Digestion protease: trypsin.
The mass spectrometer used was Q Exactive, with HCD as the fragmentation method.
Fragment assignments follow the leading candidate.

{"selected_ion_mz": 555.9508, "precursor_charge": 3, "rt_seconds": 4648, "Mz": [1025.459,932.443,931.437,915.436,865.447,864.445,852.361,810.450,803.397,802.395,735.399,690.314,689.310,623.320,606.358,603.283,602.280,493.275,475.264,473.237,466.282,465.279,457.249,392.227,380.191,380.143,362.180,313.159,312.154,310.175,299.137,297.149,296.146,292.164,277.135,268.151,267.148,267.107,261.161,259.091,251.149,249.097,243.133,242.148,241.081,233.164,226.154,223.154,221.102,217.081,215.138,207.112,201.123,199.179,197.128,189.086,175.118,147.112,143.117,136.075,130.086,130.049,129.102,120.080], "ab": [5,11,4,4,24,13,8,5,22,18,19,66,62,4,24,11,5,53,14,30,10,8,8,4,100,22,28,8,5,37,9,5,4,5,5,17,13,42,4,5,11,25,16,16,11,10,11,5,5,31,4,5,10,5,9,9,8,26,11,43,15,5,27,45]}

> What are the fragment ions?
147.11 y1, 310.18 y2, 473.24 y3, 602.28 y4, 689.31 y5, 802.40 y6, 931.44 y7, 267.11 b2, 380.19 b3, 493.28 b4, 606.36 b5, 735.40 b6, 864.45 b7, 129.10 y1-H2O, 130.09 y1-NH3, 292.16 y2-H2O, 249.10 b2-H2O, 362.18 b3-H2O, 475.26 b4-H2O, 465.28 a4, 189.09 SE-CO internal, 201.12 LS internal, 215.14 IE-CO internal, 217.08 SE internal, 223.15 HL-CO internal, 241.08 EE-H2O internal, 243.13 IE internal, 251.15 HL internal, 259.09 EE internal, 380.14 SEY internal, 136.08 imm(Y)

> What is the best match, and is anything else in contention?
EHLIIEELSEYYK (confident)

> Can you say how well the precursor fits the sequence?
The calculated value is m/z 555.9505, and the resulting error is +0.5 ppm.

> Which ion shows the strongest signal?
It is b3 at m/z 380.191: the first 3 residues (EHL), charge 1+.